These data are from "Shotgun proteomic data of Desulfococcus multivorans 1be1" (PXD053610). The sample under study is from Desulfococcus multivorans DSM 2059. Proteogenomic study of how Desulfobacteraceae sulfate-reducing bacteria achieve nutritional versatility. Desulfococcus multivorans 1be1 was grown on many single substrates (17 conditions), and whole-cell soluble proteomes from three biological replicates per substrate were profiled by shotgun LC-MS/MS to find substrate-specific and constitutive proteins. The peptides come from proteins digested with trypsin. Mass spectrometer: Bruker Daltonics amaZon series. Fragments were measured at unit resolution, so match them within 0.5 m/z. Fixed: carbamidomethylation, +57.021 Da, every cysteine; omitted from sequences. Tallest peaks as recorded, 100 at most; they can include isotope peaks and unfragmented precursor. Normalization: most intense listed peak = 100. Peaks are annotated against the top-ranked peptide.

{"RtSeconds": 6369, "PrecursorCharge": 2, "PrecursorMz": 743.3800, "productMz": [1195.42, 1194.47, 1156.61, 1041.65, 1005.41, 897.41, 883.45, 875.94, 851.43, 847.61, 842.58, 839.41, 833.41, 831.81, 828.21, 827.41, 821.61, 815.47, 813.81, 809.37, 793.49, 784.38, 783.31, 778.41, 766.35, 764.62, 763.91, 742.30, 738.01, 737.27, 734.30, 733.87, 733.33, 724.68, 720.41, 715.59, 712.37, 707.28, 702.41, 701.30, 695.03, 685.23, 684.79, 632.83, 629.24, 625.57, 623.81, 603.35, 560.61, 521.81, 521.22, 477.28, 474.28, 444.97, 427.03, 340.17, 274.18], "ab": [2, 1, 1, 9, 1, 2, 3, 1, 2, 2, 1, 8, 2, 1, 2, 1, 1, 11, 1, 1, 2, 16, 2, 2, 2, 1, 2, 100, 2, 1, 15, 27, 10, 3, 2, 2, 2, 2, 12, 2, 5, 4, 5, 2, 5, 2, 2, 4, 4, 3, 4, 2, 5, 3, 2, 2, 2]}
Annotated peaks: 274.18 y2, 474.28 y4, 603.35 y5, 702.41 y6, 815.47 y7, 1041.65 y9, 521.22 y9 2+, 1156.61 y10, 629.24 y11 2+, 784.38 b7, 883.45 b8, 766.35 b7-H2O, 1194.47 b11-H2O, 733.87 prec-H2O 2+
Plausible peptides: {"LDTDPEIVEEAVR": "firm, 99%"}
Modifications: none
Calculated monoisotopic mass: 1484.7359 Da
Precursor mass error: +6.5 ppm
Share of listed intensity explained: 32%
Cleavages seen: 8 of 12
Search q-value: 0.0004
Precursor neutral mass: 1484.745 Da